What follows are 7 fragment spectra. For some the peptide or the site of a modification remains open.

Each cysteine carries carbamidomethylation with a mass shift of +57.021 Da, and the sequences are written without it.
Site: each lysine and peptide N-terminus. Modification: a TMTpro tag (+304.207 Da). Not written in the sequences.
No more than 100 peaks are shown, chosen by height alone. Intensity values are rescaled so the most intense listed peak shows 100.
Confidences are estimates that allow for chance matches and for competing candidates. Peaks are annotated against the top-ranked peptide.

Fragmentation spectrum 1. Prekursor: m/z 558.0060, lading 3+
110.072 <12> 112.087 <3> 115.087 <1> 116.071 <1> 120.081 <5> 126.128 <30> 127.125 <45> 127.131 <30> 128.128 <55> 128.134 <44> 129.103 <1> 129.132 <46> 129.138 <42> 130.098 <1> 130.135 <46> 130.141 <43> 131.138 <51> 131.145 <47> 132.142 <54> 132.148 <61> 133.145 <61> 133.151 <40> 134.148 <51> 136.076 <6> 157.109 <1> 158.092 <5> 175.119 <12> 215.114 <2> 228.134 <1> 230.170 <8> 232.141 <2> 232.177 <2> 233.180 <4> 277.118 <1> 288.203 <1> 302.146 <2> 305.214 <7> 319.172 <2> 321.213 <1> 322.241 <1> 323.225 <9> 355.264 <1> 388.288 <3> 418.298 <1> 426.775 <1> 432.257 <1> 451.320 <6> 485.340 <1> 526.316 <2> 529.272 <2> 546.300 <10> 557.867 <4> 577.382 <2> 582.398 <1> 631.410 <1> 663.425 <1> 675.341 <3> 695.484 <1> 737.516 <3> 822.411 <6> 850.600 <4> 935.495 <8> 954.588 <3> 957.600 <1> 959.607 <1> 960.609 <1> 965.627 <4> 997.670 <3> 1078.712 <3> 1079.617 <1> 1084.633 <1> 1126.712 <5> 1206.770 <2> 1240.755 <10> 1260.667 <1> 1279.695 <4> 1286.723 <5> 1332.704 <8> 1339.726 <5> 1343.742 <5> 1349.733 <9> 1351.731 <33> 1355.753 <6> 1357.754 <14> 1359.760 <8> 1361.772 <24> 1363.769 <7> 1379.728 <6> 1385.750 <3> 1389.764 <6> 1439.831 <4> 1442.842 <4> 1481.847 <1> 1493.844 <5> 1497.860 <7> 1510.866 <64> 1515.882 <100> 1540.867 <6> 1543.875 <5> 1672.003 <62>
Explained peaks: 175.12 = y1; 232.14 = y2; 319.17 = y3; 432.26 = y4; 546.30 = y5; 675.34 = y6; 822.41 = y7; 935.50 = y8; 737.52 = b1; 850.60 = b2; 997.67 = b3; 1126.71 = b4; 1240.76 = b5; 157.11 = y1-H2O; 158.09 = y1-NH3; 215.11 = y2-NH3; 302.15 = y3-NH3; 529.27 = y5-NH3; 1672.00 = parent; 112.09 = imm. R-NH3; 120.08 = imm. F; 305.21 = whole tag; 126.13 = reporter; 127.13 = reporter; 127.13 = reporter; 128.13 = reporter; 128.13 = reporter; 129.13 = reporter; 129.14 = reporter; 130.14 = reporter; 130.14 = reporter; 131.14 = reporter; 131.15 = reporter; 132.14 = reporter; 132.15 = reporter; 133.15 = reporter; 133.15 = reporter; 134.15 = reporter
ID: KLFENLSGR, probability 90%

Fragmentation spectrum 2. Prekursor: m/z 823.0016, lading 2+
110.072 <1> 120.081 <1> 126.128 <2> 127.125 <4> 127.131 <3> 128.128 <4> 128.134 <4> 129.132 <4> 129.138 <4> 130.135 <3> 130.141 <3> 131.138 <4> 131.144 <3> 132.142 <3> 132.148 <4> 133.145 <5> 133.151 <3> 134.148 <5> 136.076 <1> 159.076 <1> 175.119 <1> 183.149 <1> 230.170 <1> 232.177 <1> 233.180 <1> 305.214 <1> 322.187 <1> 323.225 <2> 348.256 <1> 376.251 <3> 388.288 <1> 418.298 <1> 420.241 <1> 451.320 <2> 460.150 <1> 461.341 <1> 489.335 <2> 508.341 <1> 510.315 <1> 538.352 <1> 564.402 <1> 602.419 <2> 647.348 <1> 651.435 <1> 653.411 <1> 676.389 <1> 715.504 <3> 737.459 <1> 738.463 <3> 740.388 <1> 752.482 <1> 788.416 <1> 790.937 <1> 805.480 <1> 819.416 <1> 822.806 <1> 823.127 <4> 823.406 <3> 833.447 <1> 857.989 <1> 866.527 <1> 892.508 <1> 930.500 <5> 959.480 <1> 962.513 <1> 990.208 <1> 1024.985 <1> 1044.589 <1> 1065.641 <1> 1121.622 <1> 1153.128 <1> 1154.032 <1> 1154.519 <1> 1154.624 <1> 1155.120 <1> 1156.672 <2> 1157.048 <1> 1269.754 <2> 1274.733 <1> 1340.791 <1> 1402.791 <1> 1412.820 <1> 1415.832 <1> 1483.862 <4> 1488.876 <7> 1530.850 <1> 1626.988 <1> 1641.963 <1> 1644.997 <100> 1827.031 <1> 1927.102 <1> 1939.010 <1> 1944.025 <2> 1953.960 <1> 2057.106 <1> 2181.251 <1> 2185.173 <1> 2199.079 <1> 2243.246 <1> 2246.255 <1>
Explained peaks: 175.12 = y1; 647.35 = y6; 833.45 = y8; 930.50 = y9; 1156.67 = y11; 1269.75 = y12; 376.25 = b1; 489.34 = b2; 602.42 = b3; 715.50 = b4; 348.26 = a1; 461.34 = a2; 1645.00 = parent; 305.21 = whole tag; 126.13 = reporter; 127.13 = reporter; 127.13 = reporter; 128.13 = reporter; 128.13 = reporter; 129.13 = reporter; 129.14 = reporter; 130.14 = reporter; 130.14 = reporter; 131.14 = reporter; 131.14 = reporter; 132.14 = reporter; 132.15 = reporter; 133.15 = reporter; 133.15 = reporter; 134.15 = reporter
ID: AIIIPSVGVQTSR, probability 90%

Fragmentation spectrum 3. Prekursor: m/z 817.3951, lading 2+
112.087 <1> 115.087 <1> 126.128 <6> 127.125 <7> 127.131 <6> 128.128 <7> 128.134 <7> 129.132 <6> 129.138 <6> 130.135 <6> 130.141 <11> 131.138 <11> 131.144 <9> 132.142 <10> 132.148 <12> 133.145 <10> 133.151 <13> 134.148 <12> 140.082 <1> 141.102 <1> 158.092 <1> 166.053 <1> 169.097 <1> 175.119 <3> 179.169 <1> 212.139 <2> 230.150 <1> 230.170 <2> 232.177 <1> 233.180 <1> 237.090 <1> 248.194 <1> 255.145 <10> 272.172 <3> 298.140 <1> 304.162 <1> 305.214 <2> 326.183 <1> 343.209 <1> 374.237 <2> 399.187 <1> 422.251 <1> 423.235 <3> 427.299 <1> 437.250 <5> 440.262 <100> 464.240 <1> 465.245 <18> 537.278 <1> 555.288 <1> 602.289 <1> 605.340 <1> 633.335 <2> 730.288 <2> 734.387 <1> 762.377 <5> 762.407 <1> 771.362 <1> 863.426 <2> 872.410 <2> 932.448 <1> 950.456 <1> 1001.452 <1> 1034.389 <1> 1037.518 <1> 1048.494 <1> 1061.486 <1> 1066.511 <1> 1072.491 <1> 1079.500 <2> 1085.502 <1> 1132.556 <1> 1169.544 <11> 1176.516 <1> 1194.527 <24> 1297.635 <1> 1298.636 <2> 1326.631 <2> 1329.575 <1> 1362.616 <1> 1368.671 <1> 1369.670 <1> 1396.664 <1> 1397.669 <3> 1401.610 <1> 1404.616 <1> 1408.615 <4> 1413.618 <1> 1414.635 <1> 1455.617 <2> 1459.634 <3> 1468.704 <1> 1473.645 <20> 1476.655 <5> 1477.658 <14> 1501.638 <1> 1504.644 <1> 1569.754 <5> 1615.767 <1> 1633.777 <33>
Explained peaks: 175.12 = y1; 272.17 = y2; 343.21 = y3; 440.26 = y4; 555.29 = y5; 771.36 = y7; 872.41 = y8; 1001.45 = y9; 1072.49 = y10; 1169.54 = y11; 465.25 = b1; 633.34 = b3; 762.38 = b4; 863.43 = b5; 950.46 = b6; 1079.50 = b7; 1194.53 = b8; 1362.62 = b10; 158.09 = y1-NH3; 255.15 = y2-NH3; 326.18 = y3-NH3; 422.25 = y4-H2O; 423.24 = y4-NH3; 537.28 = y5-H2O; 932.45 = b6-H2O; 1061.49 = b7-H2O; 1176.52 = b8-H2O; 437.25 = a1; 605.34 = a3; 734.39 = a4; 1633.78 = parent; 141.10 = int. PA-CO; 169.10 = int. PA; 298.14 = int. PAE; 399.19 = int. PAET; 112.09 = imm. R-NH3; 305.21 = whole tag; 126.13 = reporter; 127.13 = reporter; 127.13 = reporter; 128.13 = reporter; 128.13 = reporter; 129.13 = reporter; 129.14 = reporter; 130.14 = reporter; 130.14 = reporter; 131.14 = reporter; 131.14 = reporter; 132.14 = reporter; 132.15 = reporter; 133.15 = reporter; 133.15 = reporter; 134.15 = reporter
ID: CPAETSEDPAPR, probability 99%

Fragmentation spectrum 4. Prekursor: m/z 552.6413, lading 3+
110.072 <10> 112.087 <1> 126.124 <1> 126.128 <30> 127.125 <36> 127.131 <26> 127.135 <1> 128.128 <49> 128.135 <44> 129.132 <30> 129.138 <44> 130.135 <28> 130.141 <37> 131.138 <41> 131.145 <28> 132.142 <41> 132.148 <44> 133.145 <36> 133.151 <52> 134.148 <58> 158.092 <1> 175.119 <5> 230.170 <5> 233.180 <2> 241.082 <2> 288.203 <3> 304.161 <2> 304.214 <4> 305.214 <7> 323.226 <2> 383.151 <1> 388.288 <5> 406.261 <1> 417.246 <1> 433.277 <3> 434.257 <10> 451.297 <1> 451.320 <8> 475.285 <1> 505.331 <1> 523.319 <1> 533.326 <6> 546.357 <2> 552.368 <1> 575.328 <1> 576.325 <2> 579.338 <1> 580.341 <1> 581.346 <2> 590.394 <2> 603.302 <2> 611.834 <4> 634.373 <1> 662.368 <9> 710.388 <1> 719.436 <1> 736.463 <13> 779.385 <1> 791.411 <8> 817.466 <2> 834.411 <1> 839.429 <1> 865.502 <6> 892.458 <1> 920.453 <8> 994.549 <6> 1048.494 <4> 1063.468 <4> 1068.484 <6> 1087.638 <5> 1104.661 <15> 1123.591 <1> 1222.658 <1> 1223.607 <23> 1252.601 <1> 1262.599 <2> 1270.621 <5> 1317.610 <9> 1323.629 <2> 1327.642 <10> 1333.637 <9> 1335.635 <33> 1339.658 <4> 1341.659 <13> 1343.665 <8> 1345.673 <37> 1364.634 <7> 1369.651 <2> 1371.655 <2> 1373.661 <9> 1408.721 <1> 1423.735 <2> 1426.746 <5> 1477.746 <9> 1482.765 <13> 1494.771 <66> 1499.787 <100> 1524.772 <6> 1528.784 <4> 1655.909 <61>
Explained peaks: 451.32 = y1; 304.21 = y2++; 736.46 = y3; 865.50 = y4; 994.55 = y5; 1123.59 = y6; 1222.66 = y7; 611.83 = y7++; 434.26 = b1; 533.33 = b2; 662.37 = b3; 791.41 = b4; 920.45 = b5; 603.30 = b7++; 590.39 = y2-NH3; 719.44 = y3-NH3; 406.26 = a1; 505.33 = a2; 634.37 = a3; 892.46 = a5; 1655.91 = parent; 112.09 = imm. R-NH3; 305.21 = whole tag; 126.12 = reporter; 126.13 = reporter; 127.13 = reporter; 127.13 = reporter; 127.14 = reporter; 128.13 = reporter; 128.14 = reporter; 129.13 = reporter; 129.14 = reporter; 130.14 = reporter; 130.14 = reporter; 131.14 = reporter; 131.15 = reporter; 132.14 = reporter; 132.15 = reporter; 133.15 = reporter; 133.15 = reporter; 134.15 = reporter
ID: EVEEEERK, probability 90%

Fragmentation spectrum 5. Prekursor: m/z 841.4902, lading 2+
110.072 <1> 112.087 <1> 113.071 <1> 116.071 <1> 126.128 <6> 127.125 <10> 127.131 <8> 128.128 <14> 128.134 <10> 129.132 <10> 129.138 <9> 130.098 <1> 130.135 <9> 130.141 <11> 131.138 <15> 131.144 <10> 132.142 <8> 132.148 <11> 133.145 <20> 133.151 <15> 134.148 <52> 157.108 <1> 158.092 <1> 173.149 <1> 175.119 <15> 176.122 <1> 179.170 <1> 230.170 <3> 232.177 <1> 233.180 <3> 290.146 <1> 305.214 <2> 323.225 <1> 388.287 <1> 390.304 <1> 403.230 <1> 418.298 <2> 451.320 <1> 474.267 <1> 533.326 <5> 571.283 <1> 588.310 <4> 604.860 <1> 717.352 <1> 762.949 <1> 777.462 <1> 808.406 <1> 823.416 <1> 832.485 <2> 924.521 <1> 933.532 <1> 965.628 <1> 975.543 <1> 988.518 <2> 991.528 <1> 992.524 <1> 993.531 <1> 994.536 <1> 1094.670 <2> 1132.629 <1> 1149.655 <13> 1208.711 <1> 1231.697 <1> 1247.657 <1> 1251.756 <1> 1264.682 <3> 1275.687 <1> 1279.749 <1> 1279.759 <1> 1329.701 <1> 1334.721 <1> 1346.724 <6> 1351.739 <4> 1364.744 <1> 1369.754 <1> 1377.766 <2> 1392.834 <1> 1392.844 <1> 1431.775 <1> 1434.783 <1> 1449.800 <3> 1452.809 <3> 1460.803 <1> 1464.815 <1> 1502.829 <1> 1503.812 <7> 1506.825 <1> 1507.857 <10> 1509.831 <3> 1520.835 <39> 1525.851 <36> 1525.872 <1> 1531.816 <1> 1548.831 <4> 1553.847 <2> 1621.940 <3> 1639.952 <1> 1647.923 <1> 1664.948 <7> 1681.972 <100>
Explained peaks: 175.12 = y1; 290.15 = y2; 403.23 = y3; 474.27 = y4; 588.31 = y5; 717.35 = y6; 1149.66 = y7; 1264.68 = y8; 418.30 = b1; 533.33 = b2; 965.63 = b3; 1094.67 = b4; 1208.71 = b5; 604.86 = b5++; 1279.75 = b6; 1392.83 = b7; 1507.86 = b8; 157.11 = y1-H2O; 158.09 = y1-NH3; 571.28 = y5-NH3; 1132.63 = y7-NH3; 1247.66 = y8-NH3; 390.30 = a1; 1251.76 = a6; 832.49 = parent-H2O++; 1681.97 = parent; 112.09 = imm. R-NH3; 305.21 = whole tag; 126.13 = reporter; 127.13 = reporter; 127.13 = reporter; 128.13 = reporter; 128.13 = reporter; 129.13 = reporter; 129.14 = reporter; 130.14 = reporter; 130.14 = reporter; 131.14 = reporter; 131.14 = reporter; 132.14 = reporter; 132.15 = reporter; 133.15 = reporter; 133.15 = reporter; 134.15 = reporter; 176.12 = y1 M+1
ID: LDKENAIDR, probability 55%; alternatively LDKENALDR, probability 45%
These differ only by I and L, which have the same mass.

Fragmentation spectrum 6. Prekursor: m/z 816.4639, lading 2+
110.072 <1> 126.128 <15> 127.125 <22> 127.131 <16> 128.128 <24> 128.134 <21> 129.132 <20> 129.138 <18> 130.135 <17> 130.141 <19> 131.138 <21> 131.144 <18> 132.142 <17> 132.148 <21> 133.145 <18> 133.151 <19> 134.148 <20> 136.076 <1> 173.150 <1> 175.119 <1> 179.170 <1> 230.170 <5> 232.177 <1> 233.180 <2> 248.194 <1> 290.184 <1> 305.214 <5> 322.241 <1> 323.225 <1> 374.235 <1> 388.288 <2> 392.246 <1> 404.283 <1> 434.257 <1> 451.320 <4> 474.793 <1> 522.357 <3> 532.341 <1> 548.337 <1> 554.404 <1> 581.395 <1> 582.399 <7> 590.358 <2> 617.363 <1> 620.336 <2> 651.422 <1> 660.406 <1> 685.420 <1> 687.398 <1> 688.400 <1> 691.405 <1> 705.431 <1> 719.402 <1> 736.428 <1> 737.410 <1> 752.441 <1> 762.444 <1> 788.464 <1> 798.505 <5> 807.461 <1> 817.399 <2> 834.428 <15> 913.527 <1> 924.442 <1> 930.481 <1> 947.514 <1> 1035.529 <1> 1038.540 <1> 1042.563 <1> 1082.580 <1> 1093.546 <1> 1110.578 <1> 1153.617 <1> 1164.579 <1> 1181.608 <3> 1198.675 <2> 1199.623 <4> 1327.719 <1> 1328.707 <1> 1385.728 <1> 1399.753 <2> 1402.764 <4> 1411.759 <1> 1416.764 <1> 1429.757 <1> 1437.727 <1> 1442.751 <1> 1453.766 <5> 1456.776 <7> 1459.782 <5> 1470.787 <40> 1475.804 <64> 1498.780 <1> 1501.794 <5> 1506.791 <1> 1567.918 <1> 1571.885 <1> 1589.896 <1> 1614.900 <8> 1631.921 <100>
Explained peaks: 451.32 = y1; 522.36 = y2; 685.42 = y3; 798.51 = y4; 913.53 = y5; 1198.68 = y7; 434.26 = b1; 590.36 = b2; 719.40 = b3; 834.43 = b4; 947.51 = b5; 1110.58 = b6; 1181.61 = b7; 930.48 = b5-NH3; 1093.55 = b6-NH3; 1164.58 = b7-NH3; 691.41 = a3; 1082.58 = a6; 1153.62 = a7; 807.46 = parent-H2O++; 1631.92 = parent; 136.08 = imm. Y; 305.21 = whole tag; 126.13 = reporter; 127.13 = reporter; 127.13 = reporter; 128.13 = reporter; 128.13 = reporter; 129.13 = reporter; 129.14 = reporter; 130.14 = reporter; 130.14 = reporter; 131.14 = reporter; 131.14 = reporter; 132.14 = reporter; 132.15 = reporter; 133.15 = reporter; 133.15 = reporter; 134.15 = reporter
ID: EREDLYAK, probability 90%

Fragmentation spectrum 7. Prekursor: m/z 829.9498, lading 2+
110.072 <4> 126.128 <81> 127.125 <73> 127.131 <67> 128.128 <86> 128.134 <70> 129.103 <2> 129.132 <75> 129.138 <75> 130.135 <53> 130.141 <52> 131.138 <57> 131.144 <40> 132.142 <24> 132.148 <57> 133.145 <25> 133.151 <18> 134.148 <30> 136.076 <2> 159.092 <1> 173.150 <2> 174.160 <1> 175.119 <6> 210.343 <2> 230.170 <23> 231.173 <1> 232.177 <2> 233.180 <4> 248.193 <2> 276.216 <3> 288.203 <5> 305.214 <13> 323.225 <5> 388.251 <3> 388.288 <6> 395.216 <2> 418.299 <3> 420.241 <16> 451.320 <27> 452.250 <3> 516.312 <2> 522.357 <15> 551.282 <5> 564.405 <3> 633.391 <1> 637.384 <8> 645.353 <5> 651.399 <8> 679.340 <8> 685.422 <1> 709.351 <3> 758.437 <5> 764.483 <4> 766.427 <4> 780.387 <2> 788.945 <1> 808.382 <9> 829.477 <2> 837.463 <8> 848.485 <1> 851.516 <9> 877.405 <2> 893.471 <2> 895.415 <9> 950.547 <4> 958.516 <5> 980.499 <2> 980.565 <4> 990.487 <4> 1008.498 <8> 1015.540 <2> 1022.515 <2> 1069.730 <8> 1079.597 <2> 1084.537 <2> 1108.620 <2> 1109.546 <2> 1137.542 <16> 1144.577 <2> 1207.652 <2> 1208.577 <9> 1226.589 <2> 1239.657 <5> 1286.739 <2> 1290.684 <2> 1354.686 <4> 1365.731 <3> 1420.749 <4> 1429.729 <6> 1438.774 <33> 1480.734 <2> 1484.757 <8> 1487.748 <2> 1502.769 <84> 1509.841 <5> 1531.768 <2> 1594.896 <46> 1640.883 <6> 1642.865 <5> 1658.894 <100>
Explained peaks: 451.32 = y1; 522.36 = y2; 651.40 = y3; 764.48 = y4; 851.52 = y5; 980.57 = y6; 1108.62 = y7; 1239.66 = y8; 420.24 = b1; 551.28 = b2; 679.34 = b3; 808.38 = b4; 895.42 = b5; 1008.50 = b6; 1137.54 = b7; 1208.58 = b8; 633.39 = y3-H2O; 877.41 = b5-H2O; 990.49 = b6-H2O; 780.39 = a4; 980.50 = a6; 1109.55 = a7; 1658.89 = parent; 305.21 = whole tag; 126.13 = reporter; 127.13 = reporter; 127.13 = reporter; 128.13 = reporter; 128.13 = reporter; 129.13 = reporter; 129.14 = reporter; 130.14 = reporter; 130.14 = reporter; 131.14 = reporter; 131.14 = reporter; 132.14 = reporter; 132.15 = reporter; 133.15 = reporter; 133.15 = reporter; 134.15 = reporter
ID: DMQESLEAK, probability 99%

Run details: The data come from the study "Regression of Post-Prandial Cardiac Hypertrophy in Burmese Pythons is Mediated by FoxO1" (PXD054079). The biological source of the sample is Python bivittatus. The sample was digested using trypsin. Acquisition instrument: Q Exactive HF-X. Processing: isotope clusters collapsed and converted to charge 1; other peaks left as measured.